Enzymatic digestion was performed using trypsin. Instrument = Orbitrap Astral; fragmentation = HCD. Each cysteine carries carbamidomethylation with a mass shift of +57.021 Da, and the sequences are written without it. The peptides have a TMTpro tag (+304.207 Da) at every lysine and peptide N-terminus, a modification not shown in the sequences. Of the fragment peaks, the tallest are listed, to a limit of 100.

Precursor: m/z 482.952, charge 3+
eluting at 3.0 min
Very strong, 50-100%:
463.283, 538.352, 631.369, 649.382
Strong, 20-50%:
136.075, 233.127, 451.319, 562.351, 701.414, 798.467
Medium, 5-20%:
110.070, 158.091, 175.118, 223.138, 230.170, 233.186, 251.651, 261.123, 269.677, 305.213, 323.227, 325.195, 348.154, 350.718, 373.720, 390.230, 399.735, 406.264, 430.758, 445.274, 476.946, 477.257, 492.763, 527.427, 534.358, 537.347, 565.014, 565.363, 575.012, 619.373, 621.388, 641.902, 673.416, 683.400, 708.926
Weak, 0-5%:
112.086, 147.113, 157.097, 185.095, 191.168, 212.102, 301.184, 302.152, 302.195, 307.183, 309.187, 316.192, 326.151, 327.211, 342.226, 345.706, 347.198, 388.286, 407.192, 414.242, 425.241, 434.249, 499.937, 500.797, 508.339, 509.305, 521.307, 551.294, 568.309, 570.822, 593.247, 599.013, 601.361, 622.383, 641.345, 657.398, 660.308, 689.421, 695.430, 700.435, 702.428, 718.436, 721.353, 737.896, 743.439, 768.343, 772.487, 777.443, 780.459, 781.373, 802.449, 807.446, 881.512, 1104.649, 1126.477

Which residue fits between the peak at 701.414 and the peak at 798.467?
The gap comes to 97.053. The residue that fits is proline (P), residue mass 97.053.

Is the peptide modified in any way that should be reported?
Negative.

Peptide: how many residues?
Peptide length = 8 residues.

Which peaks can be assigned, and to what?
* 136.075 = Imm-Y
* 157.097 = int GV
* 233.127 = int PY-CO
* 261.123 = int PY
* 269.677 = y2²⁺
* 305.213 = tag ion
* 348.154 = int SPY
* 399.735 = y4²⁺
* 406.264 = b1
* 434.249 = y5-H2O²⁺
* 445.274 = b2-H2O
* 451.319 = y1
* 463.283 = b2
* 476.946 = precursor-H2O³⁺
* 534.358 = a3
* 538.352 = y2
* 562.351 = b3
* 621.388 = a4
* 631.369 = b4-H2O
* 649.382 = b4
* 683.400 = y3-H2O
* 701.414 = y3
* 780.459 = y4-H2O
* 798.467 = y4

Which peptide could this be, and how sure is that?
TGVSPYSK (99%)

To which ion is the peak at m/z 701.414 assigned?
The peak at m/z 701.414 comes from y3, that is, the last 3 residues (YSK), charge 1+.

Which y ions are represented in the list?
y1, y2, y3 and y4.

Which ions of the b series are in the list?
b1, b2, b3 and b4.

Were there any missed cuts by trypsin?
None were missed.